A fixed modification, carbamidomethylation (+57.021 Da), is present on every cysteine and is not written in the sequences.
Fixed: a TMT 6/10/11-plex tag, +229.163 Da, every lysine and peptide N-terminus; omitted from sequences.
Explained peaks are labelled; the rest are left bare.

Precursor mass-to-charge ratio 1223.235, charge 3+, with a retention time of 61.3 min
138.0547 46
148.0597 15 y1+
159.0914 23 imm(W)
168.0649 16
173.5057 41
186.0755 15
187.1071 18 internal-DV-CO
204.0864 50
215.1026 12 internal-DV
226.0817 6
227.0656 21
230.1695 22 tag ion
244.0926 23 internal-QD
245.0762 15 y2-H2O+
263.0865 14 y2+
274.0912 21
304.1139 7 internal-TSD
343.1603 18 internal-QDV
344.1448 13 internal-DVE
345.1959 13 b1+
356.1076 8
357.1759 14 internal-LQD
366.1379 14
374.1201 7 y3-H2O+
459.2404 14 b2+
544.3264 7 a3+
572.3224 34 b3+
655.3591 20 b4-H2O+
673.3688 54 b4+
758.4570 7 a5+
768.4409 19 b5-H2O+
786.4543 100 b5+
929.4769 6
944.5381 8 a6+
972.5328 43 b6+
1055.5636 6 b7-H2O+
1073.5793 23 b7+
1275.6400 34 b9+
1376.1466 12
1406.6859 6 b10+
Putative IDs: {"DNLTLWTSDMQGDGEEQNKEALQDVEDE": "90%"}
Monoisotopic mass: 3666.6885 Da
Bond coverage: 11 of 27
Protein match: 14-3-3 protein epsilon (YWHAE, P62258)
Position in protein: 226-253
Species: Homo sapiens
Measured neutral mass: 3666.683 Da
Termini: one end was not made by the enzyme
Residues the ladder does not order: S8-D9, Q11-E26

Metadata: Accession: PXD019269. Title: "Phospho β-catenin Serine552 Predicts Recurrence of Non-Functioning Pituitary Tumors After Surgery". Sample species: Homo sapiens. Recorded for this sample: material: pituitary tumour tissue; clinical group: non-functioning pituitary tumour; extract: TiO2 phosphopeptide enrichment; tmt channels: non-invasive/non-recurrent (126), invasive (127, 129), recurrent (130); fraction: bRPLC fraction 11. Digestion protease: trypsin. Setup: LTQ Orbitrap, HCD.